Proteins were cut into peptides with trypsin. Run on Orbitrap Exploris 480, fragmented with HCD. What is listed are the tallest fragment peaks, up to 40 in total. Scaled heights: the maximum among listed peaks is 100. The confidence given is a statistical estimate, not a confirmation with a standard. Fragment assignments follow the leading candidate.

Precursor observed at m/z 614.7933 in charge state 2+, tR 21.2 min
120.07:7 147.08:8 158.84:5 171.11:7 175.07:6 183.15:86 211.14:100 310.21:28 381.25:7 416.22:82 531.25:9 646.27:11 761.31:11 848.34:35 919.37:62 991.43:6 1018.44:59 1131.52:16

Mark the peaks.
- y4+, 416.22
- y5+, 531.25
- y6+, 646.27
- y7+, 761.31
- y8+, 848.34
- y9+, 919.37
- y10+, 1018.44
- y11+, 1131.52
- b2+, 211.14
- b3+, 310.21
- b4+, 381.25
- a2+, 183.15
- internal VA, 171.11

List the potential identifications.
PLVASDDDPSGR - very high, 99%

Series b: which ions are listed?
b2, b3 and b4.

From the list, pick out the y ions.
y4, y5, y6, y7, y8, y9, y10 and y11.